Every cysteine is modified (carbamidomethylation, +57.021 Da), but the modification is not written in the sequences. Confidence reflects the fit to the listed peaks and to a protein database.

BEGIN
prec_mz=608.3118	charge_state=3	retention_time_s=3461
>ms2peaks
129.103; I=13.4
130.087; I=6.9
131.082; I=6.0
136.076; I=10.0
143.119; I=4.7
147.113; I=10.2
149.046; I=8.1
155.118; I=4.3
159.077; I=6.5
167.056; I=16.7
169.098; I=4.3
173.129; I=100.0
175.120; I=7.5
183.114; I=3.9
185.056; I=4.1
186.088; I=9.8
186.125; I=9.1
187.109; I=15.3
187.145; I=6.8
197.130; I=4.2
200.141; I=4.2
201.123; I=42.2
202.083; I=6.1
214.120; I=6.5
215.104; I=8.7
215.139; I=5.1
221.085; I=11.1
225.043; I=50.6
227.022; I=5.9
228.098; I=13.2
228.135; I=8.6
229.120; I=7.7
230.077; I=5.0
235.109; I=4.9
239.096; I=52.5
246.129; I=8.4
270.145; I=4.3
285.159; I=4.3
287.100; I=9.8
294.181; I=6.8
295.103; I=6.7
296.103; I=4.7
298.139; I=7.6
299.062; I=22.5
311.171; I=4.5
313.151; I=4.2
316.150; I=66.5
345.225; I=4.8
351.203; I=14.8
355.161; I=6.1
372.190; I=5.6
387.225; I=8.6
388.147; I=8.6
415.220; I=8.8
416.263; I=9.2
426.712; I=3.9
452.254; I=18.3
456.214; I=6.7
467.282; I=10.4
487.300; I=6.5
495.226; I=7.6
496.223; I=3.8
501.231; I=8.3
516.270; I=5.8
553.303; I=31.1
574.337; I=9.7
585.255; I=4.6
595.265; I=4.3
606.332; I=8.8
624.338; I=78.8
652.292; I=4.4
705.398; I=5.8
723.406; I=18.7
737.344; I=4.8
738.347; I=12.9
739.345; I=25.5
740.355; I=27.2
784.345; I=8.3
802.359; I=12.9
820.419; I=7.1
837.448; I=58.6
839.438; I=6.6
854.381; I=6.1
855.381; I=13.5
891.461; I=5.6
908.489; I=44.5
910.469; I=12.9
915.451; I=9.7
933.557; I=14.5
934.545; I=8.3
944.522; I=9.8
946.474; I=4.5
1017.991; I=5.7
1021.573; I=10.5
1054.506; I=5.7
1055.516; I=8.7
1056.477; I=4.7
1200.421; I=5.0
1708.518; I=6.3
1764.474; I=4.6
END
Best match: SLDVTGN[Deamidated]NIANVATTGFK, probability 50% or SLDVTGNN[Deamidated]IANVATTGFK, probability 40%
Interpreted peaks for the first candidate: 129.103 [y1-H2O] | 130.087 [y1-NH3] | 131.082 [internal TG-CO] | 147.113 [y1] | 159.077 [internal TG] | 173.129 [a2] | 183.114 [b2-H2O] | 186.088 [internal AN] | 186.125 [internal NV-CO] | 187.109 [internal DV-CO] | 200.141 [internal NI-CO] | 201.123 [b2] | 202.083 [internal N[Deamidated]N-CO] | 214.120 [internal NV] | 215.104 [internal DV] | 228.135 [internal NI] | 229.120 [internal LD] | 230.077 [internal N[Deamidated]N] | 285.159 [internal ANV] | 287.100 [internal GN[Deamidated]N] | 294.181 [y2] | 298.139 [b3-H2O] | 316.150 [b3] | 351.203 [y3] | 387.225 [a4] | 388.147 [internal TGN[Deamidated]N] | 415.220 [b4] | 452.254 [y4] | 516.270 [b5] | 553.303 [y5] | 606.332 [y6-H2O] | 624.338 [y6] | 705.398 [y7-H2O] | 723.406 [y7] | 784.345 [b8-H2O] | 802.359 [b8] | 820.419 [y8-NH3] | 837.448 [y8] | 891.461 [y9-NH3] | 908.489 [y9] | 915.451 [b9] | 1021.573 [y10]

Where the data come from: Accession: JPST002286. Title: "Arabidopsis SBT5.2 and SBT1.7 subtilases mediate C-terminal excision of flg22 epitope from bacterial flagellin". Sample details: organism: Arabidopsis thaliana; strain: Columbia; material: submerged culture medium; genotype: wild type; medium: B5 liquid medium with 1% sucrose; extract: Lys-C/trypsin digest. Digestion of the proteins employed trypsin. Fragmentation was carried out by HCD, with Q Exactive as the instrument.